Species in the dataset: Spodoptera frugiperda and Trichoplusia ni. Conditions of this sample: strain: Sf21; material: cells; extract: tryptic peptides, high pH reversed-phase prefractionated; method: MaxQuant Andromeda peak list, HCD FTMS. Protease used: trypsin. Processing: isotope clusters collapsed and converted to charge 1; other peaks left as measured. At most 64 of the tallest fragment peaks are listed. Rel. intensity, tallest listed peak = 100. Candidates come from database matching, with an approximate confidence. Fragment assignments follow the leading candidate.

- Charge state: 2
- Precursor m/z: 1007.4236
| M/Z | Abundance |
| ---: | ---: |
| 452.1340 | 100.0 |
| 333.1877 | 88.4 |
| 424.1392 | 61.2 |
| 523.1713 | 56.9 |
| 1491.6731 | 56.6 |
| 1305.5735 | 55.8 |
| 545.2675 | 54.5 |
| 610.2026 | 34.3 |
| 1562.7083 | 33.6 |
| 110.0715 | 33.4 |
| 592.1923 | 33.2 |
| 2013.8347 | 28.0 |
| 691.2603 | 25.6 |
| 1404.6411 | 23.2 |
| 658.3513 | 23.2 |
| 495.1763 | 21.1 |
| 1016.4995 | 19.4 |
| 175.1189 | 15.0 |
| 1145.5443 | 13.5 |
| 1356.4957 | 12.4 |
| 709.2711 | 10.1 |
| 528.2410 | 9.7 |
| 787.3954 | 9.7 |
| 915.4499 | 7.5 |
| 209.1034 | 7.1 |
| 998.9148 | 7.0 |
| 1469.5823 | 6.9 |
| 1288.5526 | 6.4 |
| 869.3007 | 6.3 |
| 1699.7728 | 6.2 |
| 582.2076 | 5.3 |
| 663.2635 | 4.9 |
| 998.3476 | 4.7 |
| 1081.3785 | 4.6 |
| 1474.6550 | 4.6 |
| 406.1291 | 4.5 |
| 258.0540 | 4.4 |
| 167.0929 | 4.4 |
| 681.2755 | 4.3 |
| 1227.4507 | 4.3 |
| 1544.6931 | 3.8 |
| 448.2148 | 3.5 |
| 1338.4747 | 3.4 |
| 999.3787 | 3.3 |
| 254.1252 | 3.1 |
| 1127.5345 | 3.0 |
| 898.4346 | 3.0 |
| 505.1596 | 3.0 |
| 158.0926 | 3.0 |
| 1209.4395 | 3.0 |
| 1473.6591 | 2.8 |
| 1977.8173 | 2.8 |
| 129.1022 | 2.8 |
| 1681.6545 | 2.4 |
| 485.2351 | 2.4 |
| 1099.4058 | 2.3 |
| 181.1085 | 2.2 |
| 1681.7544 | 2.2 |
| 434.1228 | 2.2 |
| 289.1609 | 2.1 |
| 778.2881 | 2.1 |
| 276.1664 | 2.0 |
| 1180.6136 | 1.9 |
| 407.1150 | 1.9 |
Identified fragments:
y1: 175.1189
y2: 276.1664
y3: 333.1877
y4: 448.2148
y5: 545.2675
y6: 658.3513
y7: 787.3954
y8: 915.4499
y9: 1016.4995
y10: 1145.5443
y11: 1305.5735
y12: 1404.6411
y13: 1491.6731
y14: 1562.7083
y15: 1699.7728
b2: 258.0540
b4: 452.1340
b5: 523.1713
b6: 610.2026
b7: 709.2711
b8: 869.3007
b9: 998.3476
b11: 1227.4507
b12: 1356.4957
b13: 1469.5823
b15: 1681.6545
y1-NH3: 158.0926
y5-NH3: 528.2410
y10-H2O: 1127.5345
y11-NH3: 1288.5526
y13-H2O: 1473.6591
y13-NH3: 1474.6550
y14-H2O: 1544.6931
y15-H2O: 1681.7544
b4-H2O: 434.1228
b5-H2O: 505.1596
b6-H2O: 592.1923
b7-H2O: 691.2603
b10-H2O: 1081.3785
b11-H2O: 1209.4395
b12-H2O: 1338.4747
a4: 424.1392
a5: 495.1763
a6: 582.2076
a7: 681.2755
p-NH3 2+: 998.9148
p: 2013.8347
HA-CO internal: 181.1085
HA internal: 209.1034
imm H: 110.0715
What it could be:
* C[Carbamidomethyl]N[Ammonia-loss]GHASVC[Carbamidomethyl]ETQELPDGTR (prob. 75%)